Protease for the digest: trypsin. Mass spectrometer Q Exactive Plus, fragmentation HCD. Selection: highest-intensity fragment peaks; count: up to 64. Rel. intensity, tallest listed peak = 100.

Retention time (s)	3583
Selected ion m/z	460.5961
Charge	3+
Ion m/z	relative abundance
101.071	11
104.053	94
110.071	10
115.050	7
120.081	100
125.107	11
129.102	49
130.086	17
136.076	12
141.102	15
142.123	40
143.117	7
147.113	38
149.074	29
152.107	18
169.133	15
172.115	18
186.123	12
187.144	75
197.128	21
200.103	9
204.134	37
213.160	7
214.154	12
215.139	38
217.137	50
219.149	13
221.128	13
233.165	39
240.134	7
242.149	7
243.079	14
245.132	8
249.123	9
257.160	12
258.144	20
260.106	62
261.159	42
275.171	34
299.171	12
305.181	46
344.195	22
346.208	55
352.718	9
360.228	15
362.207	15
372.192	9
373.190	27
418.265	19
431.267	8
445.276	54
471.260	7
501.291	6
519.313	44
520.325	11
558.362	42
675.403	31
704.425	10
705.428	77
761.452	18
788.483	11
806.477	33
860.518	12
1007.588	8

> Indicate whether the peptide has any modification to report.
No, none.

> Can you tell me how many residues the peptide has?
A total of 13 residues.

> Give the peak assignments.
147.11 -> y1, 204.13 -> y2, 305.18 -> y3, 418.27 -> y4, 519.31 -> y5, 115.05 -> b2, 129.10 -> y1-H2O, 130.09 -> y1-NH3, 186.12 -> y2-H2O, 360.23 -> internal-IFV, 373.19 -> internal-MQI, 101.07 -> imm(Q), 104.05 -> imm(M), 120.08 -> imm(F)

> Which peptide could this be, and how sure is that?
1) GGMQIFVKTLTGK, probability 99%

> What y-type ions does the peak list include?
y1, y2, y3, y4 and y5.

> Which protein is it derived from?
Polyubiquitin-C (UBC, P0CG48), residues 75 to 87 (other genes whose proteins hold it: 1).

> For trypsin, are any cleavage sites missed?
1, located after K8.

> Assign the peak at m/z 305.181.
m/z 305.181: y3, the last 3 residues (TGK), charge 1+.